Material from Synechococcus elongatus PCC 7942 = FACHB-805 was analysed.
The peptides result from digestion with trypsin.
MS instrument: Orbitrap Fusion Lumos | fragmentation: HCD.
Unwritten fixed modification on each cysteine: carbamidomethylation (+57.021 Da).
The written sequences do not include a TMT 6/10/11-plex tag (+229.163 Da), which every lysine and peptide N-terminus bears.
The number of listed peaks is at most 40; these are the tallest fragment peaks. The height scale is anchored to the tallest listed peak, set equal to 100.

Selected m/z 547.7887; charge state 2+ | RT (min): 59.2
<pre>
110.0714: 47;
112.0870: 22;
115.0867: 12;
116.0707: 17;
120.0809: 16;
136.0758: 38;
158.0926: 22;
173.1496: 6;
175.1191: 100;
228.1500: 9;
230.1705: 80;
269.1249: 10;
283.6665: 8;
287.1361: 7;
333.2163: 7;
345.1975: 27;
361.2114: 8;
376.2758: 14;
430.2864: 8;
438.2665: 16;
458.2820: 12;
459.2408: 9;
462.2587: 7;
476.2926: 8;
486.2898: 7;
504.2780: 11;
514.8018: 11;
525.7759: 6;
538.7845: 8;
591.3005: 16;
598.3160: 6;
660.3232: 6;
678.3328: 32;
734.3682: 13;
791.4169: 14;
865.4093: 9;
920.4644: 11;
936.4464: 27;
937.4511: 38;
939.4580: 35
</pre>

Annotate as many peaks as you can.
y1 175.12; y4 504.28; y6 734.37; b1 361.21; b2 462.26; b3 591.30; b4 678.33; b5 791.42; b6 920.46; y1-17 158.09; y2-17 287.14; b4-18 660.32; a1 333.22; prec-18(2+) 538.78; R-17 immonium 112.09; intact tag 230.17

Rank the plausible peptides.
MTESLER 99%

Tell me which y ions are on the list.
y1, y4 and y6.

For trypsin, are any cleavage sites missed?
Missed cleavages: none.

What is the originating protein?
Uncharacterized protein (Synpcc7942_1890, Q31LZ9), residues 3 to 9.

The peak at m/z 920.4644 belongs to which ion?
m/z 920.4644, ion b6, the first 6 residues (MTESLE), charge 1+.